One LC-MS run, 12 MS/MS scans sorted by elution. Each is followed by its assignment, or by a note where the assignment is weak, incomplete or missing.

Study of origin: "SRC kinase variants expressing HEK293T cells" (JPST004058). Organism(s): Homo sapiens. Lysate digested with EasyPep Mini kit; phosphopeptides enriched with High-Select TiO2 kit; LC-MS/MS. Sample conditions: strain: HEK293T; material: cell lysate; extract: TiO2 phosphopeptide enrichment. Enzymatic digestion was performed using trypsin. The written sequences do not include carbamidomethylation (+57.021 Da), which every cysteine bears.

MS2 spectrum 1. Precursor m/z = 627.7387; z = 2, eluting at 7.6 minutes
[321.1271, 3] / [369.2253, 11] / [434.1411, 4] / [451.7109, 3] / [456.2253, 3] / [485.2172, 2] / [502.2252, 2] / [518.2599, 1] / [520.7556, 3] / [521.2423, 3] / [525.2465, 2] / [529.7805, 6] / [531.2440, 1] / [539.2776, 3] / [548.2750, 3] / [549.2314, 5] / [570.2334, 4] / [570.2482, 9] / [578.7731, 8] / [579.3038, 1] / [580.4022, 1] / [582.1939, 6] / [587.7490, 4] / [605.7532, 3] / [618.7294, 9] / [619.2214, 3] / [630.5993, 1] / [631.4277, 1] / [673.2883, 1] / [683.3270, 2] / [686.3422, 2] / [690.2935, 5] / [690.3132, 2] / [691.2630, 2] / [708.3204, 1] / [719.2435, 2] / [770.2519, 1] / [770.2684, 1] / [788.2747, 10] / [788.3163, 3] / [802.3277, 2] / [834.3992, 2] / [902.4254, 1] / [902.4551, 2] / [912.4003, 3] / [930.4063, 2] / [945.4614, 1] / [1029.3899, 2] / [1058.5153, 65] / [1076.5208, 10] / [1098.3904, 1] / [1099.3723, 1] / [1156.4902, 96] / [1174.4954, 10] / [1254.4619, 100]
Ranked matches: {"RS(ph)EEHS(ph)PPR": "90%"}
Chemical formula: C44H73N17O22P2; Precursor error: +3.0 ppm; Precursor neutral mass: 1253.463 Da
Ions assigned:
369.2253,y(3)
788.2747,b(6)-H3PO4
618.7294,p-H2O²⁺
582.1939,b(4)
619.2214,p-NH3²⁺
802.3277,y(6)
673.2883,y(5)

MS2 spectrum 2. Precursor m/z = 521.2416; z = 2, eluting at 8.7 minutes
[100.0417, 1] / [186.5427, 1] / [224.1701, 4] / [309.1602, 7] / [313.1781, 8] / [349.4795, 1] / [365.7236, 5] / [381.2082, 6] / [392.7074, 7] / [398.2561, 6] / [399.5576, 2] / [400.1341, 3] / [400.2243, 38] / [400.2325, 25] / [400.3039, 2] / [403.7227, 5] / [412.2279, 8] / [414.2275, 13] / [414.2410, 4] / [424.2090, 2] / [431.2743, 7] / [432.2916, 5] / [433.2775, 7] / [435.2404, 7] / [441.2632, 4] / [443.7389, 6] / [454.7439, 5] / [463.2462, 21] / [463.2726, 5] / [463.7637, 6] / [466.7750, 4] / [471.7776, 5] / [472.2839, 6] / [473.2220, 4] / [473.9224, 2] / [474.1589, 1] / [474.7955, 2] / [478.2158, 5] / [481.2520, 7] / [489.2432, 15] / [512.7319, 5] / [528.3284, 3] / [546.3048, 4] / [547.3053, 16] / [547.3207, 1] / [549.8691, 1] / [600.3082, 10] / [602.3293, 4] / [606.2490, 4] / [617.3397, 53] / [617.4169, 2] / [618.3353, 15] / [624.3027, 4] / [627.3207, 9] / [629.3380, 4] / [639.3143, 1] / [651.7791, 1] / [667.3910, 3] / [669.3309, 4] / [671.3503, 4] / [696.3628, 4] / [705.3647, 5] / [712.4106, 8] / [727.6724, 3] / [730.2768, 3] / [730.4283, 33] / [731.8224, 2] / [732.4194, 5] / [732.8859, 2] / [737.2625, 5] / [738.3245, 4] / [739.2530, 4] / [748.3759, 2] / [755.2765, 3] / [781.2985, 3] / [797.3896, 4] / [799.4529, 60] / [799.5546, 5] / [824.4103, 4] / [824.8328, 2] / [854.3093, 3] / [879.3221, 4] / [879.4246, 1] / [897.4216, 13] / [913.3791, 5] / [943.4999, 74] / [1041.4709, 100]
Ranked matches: {"GSS(ph)LADQRK": "99%"}
Chemical formula: C38H69N14O18P; Precursor error: +3.3 ppm; Precursor neutral mass: 1040.469 Da
Ions assigned:
1041.4709,p
799.4529,y(7)-H3PO4
617.3397,y(5)
400.2243,y(7)-H3PO4²⁺
730.4283,y(6)
897.4216,y(7)
600.3082,y(5)-NH3
712.4106,y(6)-H2O
431.2743,y(3)
443.7389,y(8)-H3PO4²⁺
512.7319,p-NH3²⁺
546.3048,y(4)
739.2530,b(7)
797.3896,b(8)-H3PO4
414.2410,y(3)-NH3
879.4246,y(7)-H2O

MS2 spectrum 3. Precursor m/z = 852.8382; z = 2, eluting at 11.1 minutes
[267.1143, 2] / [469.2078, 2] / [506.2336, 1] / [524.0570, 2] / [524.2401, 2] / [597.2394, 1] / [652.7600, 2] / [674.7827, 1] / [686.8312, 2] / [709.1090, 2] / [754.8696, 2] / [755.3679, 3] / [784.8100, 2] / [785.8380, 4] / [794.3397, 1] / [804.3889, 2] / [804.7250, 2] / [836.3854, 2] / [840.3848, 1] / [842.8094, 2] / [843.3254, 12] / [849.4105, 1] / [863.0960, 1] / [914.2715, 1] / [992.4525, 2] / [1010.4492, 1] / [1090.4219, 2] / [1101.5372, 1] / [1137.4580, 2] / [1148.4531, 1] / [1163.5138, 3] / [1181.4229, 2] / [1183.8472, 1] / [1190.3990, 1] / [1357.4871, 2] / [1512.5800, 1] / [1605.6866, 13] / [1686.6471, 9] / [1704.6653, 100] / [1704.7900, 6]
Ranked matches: {"HEVSASTQST(ph)PAS(ph)SR": "15%", "HEVSASTQST(ph)PASS(ph)R": "15%", "HEVSASTQS(ph)TPAS(ph)SR": "10%", "HEVSASTQS(ph)TPASS(ph)R": "10%"}
These differ only in where the modification sits.
Precursor neutral mass: 1703.662 Da
Ions assigned, taking the likeliest candidate:
1704.6653,p
524.2401,b(5)
1181.4229,y(10)
1090.4219,b(10)-H2O
840.3848,b(8)
1010.4492,b(10)-H3PO4
597.2394,y(5)
506.2336,b(5)-H2O

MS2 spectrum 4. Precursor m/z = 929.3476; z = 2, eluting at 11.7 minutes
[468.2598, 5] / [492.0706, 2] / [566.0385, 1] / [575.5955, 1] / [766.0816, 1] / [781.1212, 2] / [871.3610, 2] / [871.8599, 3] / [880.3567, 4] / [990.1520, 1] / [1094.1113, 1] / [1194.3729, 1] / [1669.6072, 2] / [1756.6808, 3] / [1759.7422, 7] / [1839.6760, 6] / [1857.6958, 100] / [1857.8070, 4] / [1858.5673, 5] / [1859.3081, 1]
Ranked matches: {"STSS(ph)ETDCNDNVPSHK": "20%", "STS(ph)SETDCNDNVPSHK": "15%", "STSSET(ph)DCNDNVPSHK": "10%", "S(ph)TSSETDCNDNVPSHK": "5%"}
These differ only in where the modification sits.
Precursor neutral mass: 1856.681 Da
Ions assigned, taking the likeliest candidate:
1857.6958,p
468.2598,y(4)
880.3567,p-H3PO4²⁺
1669.6072,y(14)

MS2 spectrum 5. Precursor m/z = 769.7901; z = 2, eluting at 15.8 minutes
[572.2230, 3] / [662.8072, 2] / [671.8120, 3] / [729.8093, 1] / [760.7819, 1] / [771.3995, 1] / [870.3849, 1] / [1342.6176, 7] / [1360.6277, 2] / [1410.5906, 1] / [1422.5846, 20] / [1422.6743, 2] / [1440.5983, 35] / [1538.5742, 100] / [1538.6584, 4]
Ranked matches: {"GRECS(ph)PTSS(ph)LER": "25%", "GRECS(ph)PTS(ph)SLER": "25%", "GRECS(ph)PT(ph)SSLER": "10%"}
These differ only in where the modification sits.
Precursor neutral mass: 1537.566 Da
Ions assigned, taking the likeliest candidate:
1538.5742,p
572.2230,b(5)-H3PO4
760.7819,p-H2O²⁺
771.3995,y(7)-H3PO4

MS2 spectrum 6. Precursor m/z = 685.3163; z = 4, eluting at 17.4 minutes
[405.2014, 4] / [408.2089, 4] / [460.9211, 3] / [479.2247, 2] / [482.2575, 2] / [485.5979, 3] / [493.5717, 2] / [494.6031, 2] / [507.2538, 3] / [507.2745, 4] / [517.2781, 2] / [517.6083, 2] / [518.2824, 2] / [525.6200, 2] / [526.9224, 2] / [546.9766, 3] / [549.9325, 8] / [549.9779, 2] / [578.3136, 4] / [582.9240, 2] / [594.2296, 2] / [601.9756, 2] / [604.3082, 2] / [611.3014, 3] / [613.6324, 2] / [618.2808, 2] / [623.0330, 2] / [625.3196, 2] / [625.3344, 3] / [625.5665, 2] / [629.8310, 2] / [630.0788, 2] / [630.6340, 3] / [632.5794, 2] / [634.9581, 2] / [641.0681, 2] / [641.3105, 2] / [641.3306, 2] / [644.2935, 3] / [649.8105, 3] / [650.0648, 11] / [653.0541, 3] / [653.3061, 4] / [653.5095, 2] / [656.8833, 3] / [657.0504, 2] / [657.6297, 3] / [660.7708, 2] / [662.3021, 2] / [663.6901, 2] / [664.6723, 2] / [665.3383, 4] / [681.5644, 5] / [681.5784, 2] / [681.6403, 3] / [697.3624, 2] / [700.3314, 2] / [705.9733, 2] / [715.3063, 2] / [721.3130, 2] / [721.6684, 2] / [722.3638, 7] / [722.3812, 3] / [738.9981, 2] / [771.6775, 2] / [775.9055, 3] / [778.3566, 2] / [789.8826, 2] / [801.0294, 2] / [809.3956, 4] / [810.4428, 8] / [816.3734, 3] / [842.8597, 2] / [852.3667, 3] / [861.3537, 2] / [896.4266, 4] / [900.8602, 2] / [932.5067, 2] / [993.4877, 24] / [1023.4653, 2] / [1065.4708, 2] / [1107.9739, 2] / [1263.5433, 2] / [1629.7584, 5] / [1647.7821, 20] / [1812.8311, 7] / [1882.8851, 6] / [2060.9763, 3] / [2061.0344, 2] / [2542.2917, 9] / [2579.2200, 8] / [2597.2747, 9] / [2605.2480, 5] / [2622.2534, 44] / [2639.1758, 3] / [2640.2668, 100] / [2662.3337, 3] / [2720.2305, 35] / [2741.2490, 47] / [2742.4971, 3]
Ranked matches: {"ERPVQSLKTS(ph)RDTS(ph)PSSGSAVSSSK": "55%", "ERPVQSLKT(ph)SRDTS(ph)PSSGSAVSSSK": "25%", "ERPVQSLKTSRDT(ph)S(ph)PSSGSAVSSSK": "15%"}
These differ only in where the modification sits.
Precursor neutral mass: 2737.236 Da
Ions assigned, taking the likeliest candidate:
993.4877,y(11)
1647.7821,b(14)-H3PO4
810.4428,b(7)
722.3638,y(8)
809.3956,y(9)
665.3383,y(7)
408.2089,y(4)
896.4266,y(10)
578.3136,y(6)
405.2014,y(9)²⁺
653.3061,y(24)⁴⁺ 13C
507.2745,y(5)
653.0541,y(24)⁴⁺
789.8826,b(13)²⁺
526.9224,b(13)³⁺
1107.9739,b(20)-NH3²⁺
697.3624,b(6)
900.8602,y(17)²⁺

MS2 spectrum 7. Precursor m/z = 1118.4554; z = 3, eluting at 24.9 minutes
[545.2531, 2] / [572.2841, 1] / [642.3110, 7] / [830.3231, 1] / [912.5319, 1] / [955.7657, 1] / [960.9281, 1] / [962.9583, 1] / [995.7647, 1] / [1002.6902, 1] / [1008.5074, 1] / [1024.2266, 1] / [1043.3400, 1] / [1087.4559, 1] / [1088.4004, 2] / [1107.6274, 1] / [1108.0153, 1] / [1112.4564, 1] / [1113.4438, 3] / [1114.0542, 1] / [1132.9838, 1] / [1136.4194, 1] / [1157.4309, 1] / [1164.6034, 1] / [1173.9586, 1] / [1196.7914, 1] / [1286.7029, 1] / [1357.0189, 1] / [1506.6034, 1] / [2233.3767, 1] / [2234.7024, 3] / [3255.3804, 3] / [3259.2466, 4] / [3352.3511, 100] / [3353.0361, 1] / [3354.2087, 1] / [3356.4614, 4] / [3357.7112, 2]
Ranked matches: {"ITETGAVKPTGECSGEQS(ph)PDTNY(ph)EPPGEDK": "20%", "IT(ph)ETGAVKPTGECSGEQS(ph)PDTNYEPPGEDK": "5%", "ITET(ph)GAVKPTGECSGEQS(ph)PDTNYEPPGEDK": "5%"}
These differ only in where the modification sits.
Precursor neutral mass: 3352.344 Da
Ions assigned, taking the likeliest candidate:
642.3110,y(6)
545.2531,y(5)
1112.4564,p-H2O³⁺

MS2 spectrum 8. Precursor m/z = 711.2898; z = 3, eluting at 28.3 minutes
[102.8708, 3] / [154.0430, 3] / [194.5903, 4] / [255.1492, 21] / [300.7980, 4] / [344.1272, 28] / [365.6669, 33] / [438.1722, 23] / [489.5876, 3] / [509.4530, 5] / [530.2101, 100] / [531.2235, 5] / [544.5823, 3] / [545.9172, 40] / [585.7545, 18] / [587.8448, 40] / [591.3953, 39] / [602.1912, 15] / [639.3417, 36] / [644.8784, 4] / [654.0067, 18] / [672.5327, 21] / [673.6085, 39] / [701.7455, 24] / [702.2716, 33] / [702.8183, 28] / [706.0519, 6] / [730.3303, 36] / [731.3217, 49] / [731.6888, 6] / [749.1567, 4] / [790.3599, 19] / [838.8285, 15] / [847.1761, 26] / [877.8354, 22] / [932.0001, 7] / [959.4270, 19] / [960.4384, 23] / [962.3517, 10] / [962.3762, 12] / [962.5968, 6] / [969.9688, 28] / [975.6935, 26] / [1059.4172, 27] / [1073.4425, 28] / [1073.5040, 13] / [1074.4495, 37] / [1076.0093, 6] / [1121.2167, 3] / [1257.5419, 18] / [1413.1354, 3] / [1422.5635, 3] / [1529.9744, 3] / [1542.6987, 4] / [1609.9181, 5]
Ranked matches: {"KDEELDPMDPSSY(ph)SDAPR": "60%"}
Precursor neutral mass: 2130.848 Da
Ions assigned:
530.2101,y(9)²⁺
1074.4495,b(9) 13C
730.3303,b(6)
365.6669,b(6)²⁺
344.1272,int DPM
1073.4425,b(9)
1059.4172,y(9)
438.1722,y(7)²⁺
255.1492,y(2)-NH3
585.7545,b(10)²⁺
1257.5419,b(11)
602.1912,int PSSY(ph)S
962.3517,y(8)

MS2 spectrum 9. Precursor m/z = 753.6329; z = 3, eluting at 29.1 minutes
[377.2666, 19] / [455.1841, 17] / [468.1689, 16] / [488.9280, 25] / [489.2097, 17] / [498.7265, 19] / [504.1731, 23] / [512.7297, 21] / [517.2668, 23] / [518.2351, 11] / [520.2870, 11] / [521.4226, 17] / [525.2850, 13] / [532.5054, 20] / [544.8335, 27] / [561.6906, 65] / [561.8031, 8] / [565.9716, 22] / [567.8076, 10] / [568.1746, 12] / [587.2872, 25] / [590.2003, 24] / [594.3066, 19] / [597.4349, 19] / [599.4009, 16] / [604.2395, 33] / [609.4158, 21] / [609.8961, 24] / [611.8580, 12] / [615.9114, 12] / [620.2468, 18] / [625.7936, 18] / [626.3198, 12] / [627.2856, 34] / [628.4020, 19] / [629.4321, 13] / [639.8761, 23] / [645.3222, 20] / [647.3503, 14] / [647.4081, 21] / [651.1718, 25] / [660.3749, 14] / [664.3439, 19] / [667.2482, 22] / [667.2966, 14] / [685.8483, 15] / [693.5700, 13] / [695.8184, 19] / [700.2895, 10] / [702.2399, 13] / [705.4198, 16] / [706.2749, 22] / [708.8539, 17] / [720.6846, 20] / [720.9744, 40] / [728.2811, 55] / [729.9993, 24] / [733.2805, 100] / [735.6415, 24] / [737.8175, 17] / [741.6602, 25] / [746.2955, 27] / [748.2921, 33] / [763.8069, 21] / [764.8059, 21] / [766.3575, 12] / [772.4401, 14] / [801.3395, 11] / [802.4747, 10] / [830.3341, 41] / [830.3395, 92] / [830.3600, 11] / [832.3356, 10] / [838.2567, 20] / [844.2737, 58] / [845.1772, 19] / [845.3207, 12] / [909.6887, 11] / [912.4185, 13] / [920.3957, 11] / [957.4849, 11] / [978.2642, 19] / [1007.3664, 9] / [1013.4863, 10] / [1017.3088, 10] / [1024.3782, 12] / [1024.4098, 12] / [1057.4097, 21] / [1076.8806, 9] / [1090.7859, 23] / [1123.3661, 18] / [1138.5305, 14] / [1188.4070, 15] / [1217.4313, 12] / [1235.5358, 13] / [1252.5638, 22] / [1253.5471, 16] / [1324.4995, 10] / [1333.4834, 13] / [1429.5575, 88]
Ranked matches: {"KNDMDEPPPLDYGS(ph)GEDDGK": "90%"}
Chemical formula: C90H136N23O41PS; Precursor error: +2.0 ppm; Precursor neutral mass: 2257.877 Da
Ions assigned:
733.2805,b(6)
1429.5575,y(13)
561.6906,y(10)²⁺
844.2737,y(8)
830.3341,b(7)
720.9744,p-H3PO4³⁺
604.2395,b(5)
746.2955,y(8)-H3PO4
504.1731,y(9)²⁺
1252.5638,b(11)
706.2749,y(13)-H2O²⁺
512.7297,b(9)²⁺
763.8069,y(14)²⁺
620.2468,y(6)
455.1841,b(8)-H2O²⁺
489.2097,b(4)
1235.5358,b(11)-NH3
1024.3782,y(10)-H3PO4
1217.4313,y(11)-H2O

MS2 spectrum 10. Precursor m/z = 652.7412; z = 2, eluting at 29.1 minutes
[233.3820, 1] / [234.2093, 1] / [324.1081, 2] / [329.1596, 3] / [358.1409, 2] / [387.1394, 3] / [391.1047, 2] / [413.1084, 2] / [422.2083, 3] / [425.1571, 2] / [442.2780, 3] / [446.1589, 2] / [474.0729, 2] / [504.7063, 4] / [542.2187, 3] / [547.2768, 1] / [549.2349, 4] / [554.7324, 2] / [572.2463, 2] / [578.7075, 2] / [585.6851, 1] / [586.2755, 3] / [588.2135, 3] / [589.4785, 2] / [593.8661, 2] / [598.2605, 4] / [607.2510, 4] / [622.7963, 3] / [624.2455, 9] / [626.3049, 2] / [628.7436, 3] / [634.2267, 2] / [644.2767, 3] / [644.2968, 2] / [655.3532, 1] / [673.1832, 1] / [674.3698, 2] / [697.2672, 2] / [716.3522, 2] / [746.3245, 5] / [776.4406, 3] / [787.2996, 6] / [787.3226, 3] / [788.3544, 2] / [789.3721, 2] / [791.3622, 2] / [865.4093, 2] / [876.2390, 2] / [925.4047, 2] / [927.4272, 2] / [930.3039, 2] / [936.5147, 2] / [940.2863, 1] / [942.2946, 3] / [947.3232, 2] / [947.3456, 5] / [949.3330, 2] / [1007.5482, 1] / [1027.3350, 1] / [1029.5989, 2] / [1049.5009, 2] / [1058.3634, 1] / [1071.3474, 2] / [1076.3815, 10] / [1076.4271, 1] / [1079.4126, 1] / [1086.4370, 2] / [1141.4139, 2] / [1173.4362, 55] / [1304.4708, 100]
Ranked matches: {"MPECYFY(ph)SK": "98%"}
Chemical formula: C56H78N11O19PS2; Precursor error: +1.8 ppm; Precursor neutral mass: 1303.468 Da
Ions assigned:
1304.4708,p
1173.4362,y(8)
1076.3815,y(7)
624.2455,y(4)
787.2996,y(5)
947.3456,y(6)
358.1409,b(3)
578.7075,y(8)-NH3²⁺
930.3039,y(6)-NH3
1071.3474,b(7)
697.2672,int PECYF
1058.3634,y(7)-H2O

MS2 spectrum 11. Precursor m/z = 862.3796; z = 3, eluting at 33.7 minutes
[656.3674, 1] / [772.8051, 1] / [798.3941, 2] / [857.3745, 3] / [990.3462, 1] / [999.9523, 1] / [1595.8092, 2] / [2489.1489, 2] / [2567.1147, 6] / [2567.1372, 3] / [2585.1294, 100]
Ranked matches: {"QDDDLNCEPLSPHNIT(ph)PEPVSK": "35%", "QDDDLNCEPLS(ph)PHNITPEPVSK": "20%"}
These differ only in where the modification sits.
Precursor neutral mass: 2584.117 Da
Ions assigned, taking the likeliest candidate:
2585.1294,p
798.3941,y(14)²⁺
999.9523,y(17)²⁺
656.3674,y(6)
990.3462,b(8)

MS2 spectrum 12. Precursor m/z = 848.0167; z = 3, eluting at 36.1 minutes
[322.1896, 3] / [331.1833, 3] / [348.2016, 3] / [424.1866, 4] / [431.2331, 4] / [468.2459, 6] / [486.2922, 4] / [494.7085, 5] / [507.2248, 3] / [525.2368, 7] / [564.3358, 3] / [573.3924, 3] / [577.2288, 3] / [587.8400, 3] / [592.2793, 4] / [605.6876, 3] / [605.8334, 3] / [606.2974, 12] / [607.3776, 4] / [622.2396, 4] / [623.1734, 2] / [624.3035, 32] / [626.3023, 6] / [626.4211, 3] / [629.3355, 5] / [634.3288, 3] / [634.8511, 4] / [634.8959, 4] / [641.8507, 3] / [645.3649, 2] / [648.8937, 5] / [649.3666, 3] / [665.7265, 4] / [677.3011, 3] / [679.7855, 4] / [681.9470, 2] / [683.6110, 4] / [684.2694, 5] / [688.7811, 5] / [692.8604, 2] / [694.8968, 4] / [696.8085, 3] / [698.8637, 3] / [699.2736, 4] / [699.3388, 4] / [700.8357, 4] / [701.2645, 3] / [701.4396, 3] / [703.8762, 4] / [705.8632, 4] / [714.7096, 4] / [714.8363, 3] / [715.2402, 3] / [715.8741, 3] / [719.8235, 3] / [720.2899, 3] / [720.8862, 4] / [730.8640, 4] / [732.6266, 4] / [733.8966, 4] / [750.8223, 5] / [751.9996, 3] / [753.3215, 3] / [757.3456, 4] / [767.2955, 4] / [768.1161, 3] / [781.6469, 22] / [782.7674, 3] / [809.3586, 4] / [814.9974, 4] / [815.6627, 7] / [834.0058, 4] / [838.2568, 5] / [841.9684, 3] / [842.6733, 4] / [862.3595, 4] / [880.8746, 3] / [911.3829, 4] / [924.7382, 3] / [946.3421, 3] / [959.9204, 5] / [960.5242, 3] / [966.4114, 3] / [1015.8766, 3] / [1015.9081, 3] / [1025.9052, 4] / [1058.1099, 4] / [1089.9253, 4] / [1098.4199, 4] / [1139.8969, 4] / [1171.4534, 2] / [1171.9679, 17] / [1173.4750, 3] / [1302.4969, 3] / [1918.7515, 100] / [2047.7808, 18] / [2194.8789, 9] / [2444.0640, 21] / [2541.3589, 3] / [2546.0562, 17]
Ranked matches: {"VTFFEPGSGDENGTS(ph)NKEDEFR": "65%", "VTFFEPGSGDENGT(ph)SNKEDEFR": "20%"}
These differ only in where the modification sits.
Precursor neutral mass: 2541.028 Da
Ions assigned, taking the likeliest candidate:
1918.7515,y(17)
624.3035,b(5)
2047.7808,y(18)
606.2974,b(5)-H2O
2194.8789,y(19)
525.2368,int TFFE
688.7811,y(11)²⁺
679.7855,y(11)-H2O²⁺
424.1866,int FFE
814.9974,y(21)³⁺
862.3595,y(16)-H3PO4²⁺
677.3011,y(5)-H2O
322.1896,y(2)
1015.8766,y(18)-NH3²⁺
1171.4534,y(20)²⁺